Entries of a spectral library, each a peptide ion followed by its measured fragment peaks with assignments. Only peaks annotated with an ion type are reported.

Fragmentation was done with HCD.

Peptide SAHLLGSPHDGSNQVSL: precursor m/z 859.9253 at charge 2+
219.133 = 7.87 (y2)
251.150 = 14.01 (int(HL))
278.125 = 10.86 (b3-H2O)
296.135 = 85.60 (b3)
381.223 = 11.54 (a4)
409.219 = 76.22 (b4)
494.306 = 9.97 (a5)
522.302 = 52.59 (b5)
579.323 = 13.10 (b6)
637.304 = 13.05 (b13^2)
648.344 = 7.24 (b7-H2O)
666.357 = 16.14 (b7)
687.329 = 14.67 (y7-NH3)
692.324 = 11.74 (b14-H2O^2)
701.327 = 100.00 (b14^2)
741.856 = 7.76 (b15-H2O^2)
742.349 = 8.73 (b15-NH3^2)
750.862 = 64.45 (b15^2)
772.373 = 2.58 (y15-NH3^2)
780.890 = 17.91 (y15^2)
785.371 = 15.42 (b16-H2O^2)
794.376 = 18.12 (b16^2)
850.919 = 10.91 (parent-H2O^2)
851.423 = 19.06 (parent-H2O^2 13C)
900.466 = 6.73 (b9)
956.436 = 4.67 (y9)
1015.493 = 7.26 (b10)
1036.470 = 2.77 (y10-NH3)
1053.490 = 25.59 (y10)
1141.529 = 2.85 (b12-H2O)
1179.539 = 8.29 (y12-H2O)
1197.546 = 45.43 (y12)
1273.584 = 8.11 (b13)
1293.605 = 5.66 (y13-NH3)
1310.634 = 34.59 (y13)
1401.649 = 7.12 (b14)
1423.714 = 16.48 (y14)
Probability correct: 99%

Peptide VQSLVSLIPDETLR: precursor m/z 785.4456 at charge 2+
173.128 = 1.41 (int(SL-CO))
175.118 = 1.81 (y1)
198.087 = 1.61 (int(QS-H2O))
200.139 = 1.80 (a2)
201.124 = 6.89 (int(SL))
211.107 = 10.88 (b2-NH3)
216.096 = 1.59 (int(QS))
228.134 = 35.13 (b2)
282.180 = 5.14 (int(SLV-H2O))
297.155 = 17.25 (b3-H2O)
300.191 = 9.23 (int(SLV))
315.165 = 20.52 (b3)
329.181 = 4.32 (int(QSL))
389.249 = 2.08 (y3)
400.255 = 6.19 (a4)
410.238 = 22.41 (b4-H2O)
411.226 = 5.03 (b4-NH3)
428.249 = 19.63 (b4)
499.324 = 6.22 (a5)
509.308 = 3.70 (b5-H2O)
518.292 = 12.37 (y4)
527.313 = 7.59 (b5)
628.362 = 1.92 (y11^2)
633.321 = 1.34 (y5)
709.421 = 5.32 (b7-H2O)
713.347 = 1.66 (y6-NH3)
727.428 = 4.42 (b7)
730.371 = 94.78 (y6)
822.503 = 2.19 (b8-H2O)
840.516 = 1.51 (b8)
843.453 = 44.56 (y7)
956.540 = 22.57 (y8)
1043.570 = 100.00 (y9)
1142.639 = 48.58 (y10)
1255.723 = 12.43 (y11)
1342.755 = 53.76 (y12)
Probability correct: 99%